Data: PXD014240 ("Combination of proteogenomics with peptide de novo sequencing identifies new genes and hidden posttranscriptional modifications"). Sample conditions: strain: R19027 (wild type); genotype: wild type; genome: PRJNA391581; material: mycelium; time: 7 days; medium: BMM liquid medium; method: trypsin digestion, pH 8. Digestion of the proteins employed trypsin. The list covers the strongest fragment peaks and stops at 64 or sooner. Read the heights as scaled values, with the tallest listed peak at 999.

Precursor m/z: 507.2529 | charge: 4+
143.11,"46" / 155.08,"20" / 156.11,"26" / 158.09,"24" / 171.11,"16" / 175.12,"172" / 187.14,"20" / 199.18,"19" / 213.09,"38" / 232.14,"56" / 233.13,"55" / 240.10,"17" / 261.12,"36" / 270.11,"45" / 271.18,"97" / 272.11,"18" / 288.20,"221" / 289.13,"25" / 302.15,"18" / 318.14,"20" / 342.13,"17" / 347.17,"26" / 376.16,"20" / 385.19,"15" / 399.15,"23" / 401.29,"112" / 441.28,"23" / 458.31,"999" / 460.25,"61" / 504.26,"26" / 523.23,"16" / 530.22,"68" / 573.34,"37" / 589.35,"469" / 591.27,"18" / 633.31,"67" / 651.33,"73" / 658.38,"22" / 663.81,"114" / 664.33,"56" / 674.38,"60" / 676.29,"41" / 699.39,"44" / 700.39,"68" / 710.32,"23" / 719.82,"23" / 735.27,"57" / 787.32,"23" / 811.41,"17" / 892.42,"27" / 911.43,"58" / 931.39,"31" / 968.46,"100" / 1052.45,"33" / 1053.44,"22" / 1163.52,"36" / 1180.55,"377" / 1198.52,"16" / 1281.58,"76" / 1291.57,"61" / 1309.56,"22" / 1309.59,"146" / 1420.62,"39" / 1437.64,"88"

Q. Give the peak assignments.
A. y(1) at 175.12, y(2) at 288.20, y(3) at 401.29, y(4) at 458.31, y(5) at 589.35, b(2) at 289.13, b(3) at 376.16, b(4) at 504.26, b(5) at 651.33, b(7) at 911.43, b(8) at 968.46, b(10) at 1180.55, b(11) at 1309.59, b(12) at 1437.64, y(1)-17 at 158.09, y(2)-17 at 271.18, y(4)-17 at 441.28, y(6)-17 at 700.39, b(2)-17 at 272.11, b(10)-17 at 1163.52, b(11)-18 at 1291.57, b(12)-17 at 1420.62, b(12)-18(2+) at 710.32, a(11) at 1281.58, internal GP at 155.08, internal GI at 171.11, internal PD at 213.09, internal PY-28 at 233.13, internal PY at 261.12, internal GPD at 270.11, internal MGI at 302.15, internal PYG at 318.14, internal PDE at 342.13, internal GPDE at 399.15, internal C[+57.0215]SKF at 523.23, internal PYGPD at 530.22

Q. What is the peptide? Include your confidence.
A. KC[+57.0215]SKFPYGPDEQMGIIR
Confidence: 0.99
Close rivals: none close
Another precursor seems to contribute: M[+15.9949]YHSEAITLLDGR, 3+, precursor 507.92. Ions: y(2) at 232.14, y(3) at 347.17, y(4) at 460.25, y(5) at 573.34, y(6) at 674.38, b(6) at 735.27